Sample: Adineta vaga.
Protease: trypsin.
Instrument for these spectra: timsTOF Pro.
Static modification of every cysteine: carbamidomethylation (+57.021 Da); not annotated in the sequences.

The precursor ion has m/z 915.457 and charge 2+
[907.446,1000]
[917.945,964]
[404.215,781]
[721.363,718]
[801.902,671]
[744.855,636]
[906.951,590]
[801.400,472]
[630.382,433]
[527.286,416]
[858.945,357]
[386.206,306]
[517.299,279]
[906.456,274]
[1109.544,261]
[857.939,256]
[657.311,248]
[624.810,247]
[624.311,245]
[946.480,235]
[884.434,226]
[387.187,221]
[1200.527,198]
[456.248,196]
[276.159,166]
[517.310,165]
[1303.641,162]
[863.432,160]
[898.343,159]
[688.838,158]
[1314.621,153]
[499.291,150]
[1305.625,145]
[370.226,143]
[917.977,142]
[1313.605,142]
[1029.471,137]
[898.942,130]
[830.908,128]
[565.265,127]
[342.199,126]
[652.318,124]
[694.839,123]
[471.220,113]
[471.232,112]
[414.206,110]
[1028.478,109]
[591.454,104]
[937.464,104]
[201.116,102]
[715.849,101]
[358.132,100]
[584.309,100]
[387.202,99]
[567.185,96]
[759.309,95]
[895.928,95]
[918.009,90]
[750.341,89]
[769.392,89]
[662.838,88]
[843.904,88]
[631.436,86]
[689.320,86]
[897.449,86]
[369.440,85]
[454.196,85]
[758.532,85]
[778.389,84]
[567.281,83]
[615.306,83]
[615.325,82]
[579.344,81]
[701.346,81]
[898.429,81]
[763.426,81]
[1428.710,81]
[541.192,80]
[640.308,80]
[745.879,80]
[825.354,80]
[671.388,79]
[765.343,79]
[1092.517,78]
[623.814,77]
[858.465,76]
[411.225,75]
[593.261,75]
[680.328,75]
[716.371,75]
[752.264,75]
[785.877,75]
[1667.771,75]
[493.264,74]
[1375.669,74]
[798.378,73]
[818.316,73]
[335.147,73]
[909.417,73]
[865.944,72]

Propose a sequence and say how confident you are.
  DLLNAGHYNSDLIQEK: 99%

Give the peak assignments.
907.446 (precursor-NH3 2+ isotope); 404.215 (y3); 721.363 (b7); 801.902 (y14 2+ isotope); 744.855 (y13 2+); 906.951 (precursor-NH3 2+); 801.400 (y14 2+); 630.382 (y5); 527.286 (b5); 386.206 (y3-H2O); 517.299 (y4); 906.456 (precursor-H2O 2+); 1109.544 (y9); 857.939 (y15 2+); 657.311 (b12 2+); 946.480 (y8); 884.434 (b8); 387.187 (y3-NH3); 1200.527 (b11); 456.248 (b4); 276.159 (y2); 1303.641 (y11); 499.291 (y4-H2O); 1313.605 (b12); 342.199 (b3); 652.318 (y11 2+); 584.309 (b6); 567.281 (b6-NH3); 615.306 (y10-NH3 2+); 1092.517 (y9-NH3); 623.814 (y10 2+)

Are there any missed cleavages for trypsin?
No missed cleavages.

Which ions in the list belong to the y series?
y2, y3, y4, y5, y8, y9, y10, y11, y13, y14 and y15.

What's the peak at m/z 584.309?
Assignment for m/z 584.309: b6, i.e. the first 6 residues (DLLNAG), charge 1+.

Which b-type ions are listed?
b3, b4, b5, b6, b7, b8, b11 and b12.